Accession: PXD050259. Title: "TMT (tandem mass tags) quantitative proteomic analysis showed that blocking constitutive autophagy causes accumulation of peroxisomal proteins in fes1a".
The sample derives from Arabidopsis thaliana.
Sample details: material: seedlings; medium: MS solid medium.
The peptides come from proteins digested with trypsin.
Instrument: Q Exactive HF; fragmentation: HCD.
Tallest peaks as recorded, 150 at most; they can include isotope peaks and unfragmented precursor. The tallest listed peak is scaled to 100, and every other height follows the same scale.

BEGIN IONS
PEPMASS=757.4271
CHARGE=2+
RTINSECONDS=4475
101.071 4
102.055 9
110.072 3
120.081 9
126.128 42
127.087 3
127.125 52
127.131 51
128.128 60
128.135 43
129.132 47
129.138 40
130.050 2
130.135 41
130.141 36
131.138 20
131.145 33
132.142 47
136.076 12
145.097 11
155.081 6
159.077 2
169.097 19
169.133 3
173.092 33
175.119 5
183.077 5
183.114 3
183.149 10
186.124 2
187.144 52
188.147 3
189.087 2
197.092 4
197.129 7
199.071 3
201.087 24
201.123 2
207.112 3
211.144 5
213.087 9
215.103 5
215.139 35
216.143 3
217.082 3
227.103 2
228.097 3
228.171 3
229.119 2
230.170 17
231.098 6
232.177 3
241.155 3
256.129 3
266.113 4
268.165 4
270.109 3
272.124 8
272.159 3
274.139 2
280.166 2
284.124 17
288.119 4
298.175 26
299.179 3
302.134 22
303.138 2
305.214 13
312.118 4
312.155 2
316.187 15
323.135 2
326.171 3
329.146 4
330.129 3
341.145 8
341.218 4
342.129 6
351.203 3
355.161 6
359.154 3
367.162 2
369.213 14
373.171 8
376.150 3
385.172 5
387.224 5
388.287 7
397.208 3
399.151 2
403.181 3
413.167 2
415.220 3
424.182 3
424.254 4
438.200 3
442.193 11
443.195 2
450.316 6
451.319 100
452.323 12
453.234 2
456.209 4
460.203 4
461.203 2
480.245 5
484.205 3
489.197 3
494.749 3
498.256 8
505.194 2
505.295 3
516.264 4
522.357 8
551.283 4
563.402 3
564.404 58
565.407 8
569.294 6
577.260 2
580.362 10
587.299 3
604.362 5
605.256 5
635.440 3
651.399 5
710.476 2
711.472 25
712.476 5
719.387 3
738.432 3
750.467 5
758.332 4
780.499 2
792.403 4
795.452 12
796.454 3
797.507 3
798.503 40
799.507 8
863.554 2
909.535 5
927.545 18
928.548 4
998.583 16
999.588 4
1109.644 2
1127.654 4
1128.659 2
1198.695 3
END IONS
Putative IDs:
1. TLTAEAESFLK[TMTpro]: 99%
Molecular formula: C62[13C]7H113N13[15N]2O22 | Mass error: +2.4 ppm | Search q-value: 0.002
What each peak is:
y1 451.319
y2 564.404
y3 711.472
y4 798.503
y5 927.545
y6 998.583
b2 215.139
b3 316.187
b4 387.224
b5 516.264
b6 587.299
y4-H2O 780.499
y5-H2O 909.535
b2-H2O 197.129
b3-H2O 298.175
b4-H2O 369.213
b5-H2O 498.256
b6-H2O 569.294
a2 187.144
TA-CO internal 145.097
TA-H2O internal 155.081
TA internal 173.092
AE-H2O internal 183.077
ES-CO internal 189.087
ES-H2O internal 199.071
AE internal 201.087
ES internal 217.082
AES-H2O internal 270.109
AEA internal 272.124
TAE-H2O internal 284.124
AES internal 288.119
TAE internal 302.134
EAE-H2O internal 312.118
EAE internal 330.129
TAEA internal 373.171
LTAE internal 415.220
E immonium 102.055
F immonium 120.081
whole tag 305.214
reporter ion 126.128
reporter ion 127.125
reporter ion 127.131
reporter ion 128.128
reporter ion 128.135
reporter ion 129.132
reporter ion 129.138
reporter ion 130.135
reporter ion 130.141
reporter ion 131.138
reporter ion 131.145
reporter ion 132.142
a2+i 188.147
b2+i 216.143
b3-H2O+i 299.179
TAE internal+i 303.138
y1+i 452.323
y2+i 565.407
y3+i 712.476
y4+i 799.507
y5+i 928.548
y6+i 999.588